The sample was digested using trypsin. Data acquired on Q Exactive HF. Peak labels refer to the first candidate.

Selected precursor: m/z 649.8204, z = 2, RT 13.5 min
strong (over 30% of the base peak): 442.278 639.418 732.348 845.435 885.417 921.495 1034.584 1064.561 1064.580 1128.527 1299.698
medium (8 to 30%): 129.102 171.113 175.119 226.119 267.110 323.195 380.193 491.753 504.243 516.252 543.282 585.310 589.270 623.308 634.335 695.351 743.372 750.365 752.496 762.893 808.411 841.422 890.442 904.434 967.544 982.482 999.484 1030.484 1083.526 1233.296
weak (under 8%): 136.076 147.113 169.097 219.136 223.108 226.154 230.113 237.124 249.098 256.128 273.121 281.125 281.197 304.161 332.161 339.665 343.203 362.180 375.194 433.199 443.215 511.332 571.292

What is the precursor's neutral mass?
1297.626 Da, i.e. (m/z − 1.00728) × 2.

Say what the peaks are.
y1 = 175.119, y2 = 304.161, y3 = 375.194, y4 = 504.243, y6 = 732.348, y7 = 845.435, y8 = 982.482, y8^2 = 491.753, y9 = 1083.526

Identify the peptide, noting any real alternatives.
GASTHILDEAER
Confidence: very high
Not ruled out: nothing close

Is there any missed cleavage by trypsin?
Missed sites: 0.

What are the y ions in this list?
y1, y2, y3, y4, y6, y7, y8 and y9.

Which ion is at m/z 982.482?
The peak at m/z 982.482 belongs to y8, i.e. the last 8 residues (HILDEAER), charge 1+.